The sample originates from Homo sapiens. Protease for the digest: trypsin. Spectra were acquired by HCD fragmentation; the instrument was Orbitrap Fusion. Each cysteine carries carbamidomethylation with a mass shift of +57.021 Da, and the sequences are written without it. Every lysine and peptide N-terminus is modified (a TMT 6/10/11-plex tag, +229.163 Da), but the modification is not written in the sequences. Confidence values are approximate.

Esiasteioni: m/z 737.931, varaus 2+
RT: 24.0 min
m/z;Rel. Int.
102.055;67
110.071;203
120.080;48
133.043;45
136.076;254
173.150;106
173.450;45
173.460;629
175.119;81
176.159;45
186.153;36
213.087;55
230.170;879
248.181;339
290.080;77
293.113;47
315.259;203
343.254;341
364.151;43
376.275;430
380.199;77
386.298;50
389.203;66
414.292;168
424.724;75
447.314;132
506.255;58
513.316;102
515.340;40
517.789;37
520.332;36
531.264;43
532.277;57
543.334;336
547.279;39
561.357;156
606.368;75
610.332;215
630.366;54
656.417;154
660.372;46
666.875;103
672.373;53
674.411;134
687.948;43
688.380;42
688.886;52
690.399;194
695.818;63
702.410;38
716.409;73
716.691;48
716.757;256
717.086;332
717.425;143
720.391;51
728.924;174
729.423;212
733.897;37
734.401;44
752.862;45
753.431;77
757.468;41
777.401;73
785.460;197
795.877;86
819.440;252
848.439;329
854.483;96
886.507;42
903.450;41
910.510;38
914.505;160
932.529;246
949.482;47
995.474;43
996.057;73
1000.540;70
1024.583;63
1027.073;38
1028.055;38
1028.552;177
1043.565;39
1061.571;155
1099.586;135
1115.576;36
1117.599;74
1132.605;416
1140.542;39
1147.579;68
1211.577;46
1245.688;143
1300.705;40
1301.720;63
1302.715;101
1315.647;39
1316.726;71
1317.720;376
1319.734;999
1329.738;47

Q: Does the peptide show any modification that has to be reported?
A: Modified: yes (deamidation on Q3).

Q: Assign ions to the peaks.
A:
- y1, 376.275
- y2, 447.314
- y3, 561.357
- y4, 690.399
- y5, 819.440
- y6, 932.529
- y7, 1061.571
- y8, 1132.605
- b1, 343.254
- b2, 414.292
- b3, 543.334
- b4, 656.417
- b5, 785.460
- b6, 914.505
- b7, 1028.552
- b8, 1099.586
- y7-18, 1043.565
- y8-17, 1115.576
- a1, 315.259
- a2, 386.298
- a3, 515.340
- a5, 757.468
- a6, 886.507
- prec-18^2+, 728.924
- prec-17^2+, 729.423
- imm. E, 102.055
- tag ion, 230.170

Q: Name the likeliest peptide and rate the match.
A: {"LAQ(deam)LEENAK": "99%"}

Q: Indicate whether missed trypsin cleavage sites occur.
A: The peptide contains none.

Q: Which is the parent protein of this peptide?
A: Calcium-binding tyrosine phosphorylation-regulated protein (CABYR, O75952), residues 365 to 373.

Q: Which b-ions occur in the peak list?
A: b1, b2, b3, b4, b5, b6, b7 and b8.

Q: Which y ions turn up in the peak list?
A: y1, y2, y3, y4, y5, y6, y7 and y8.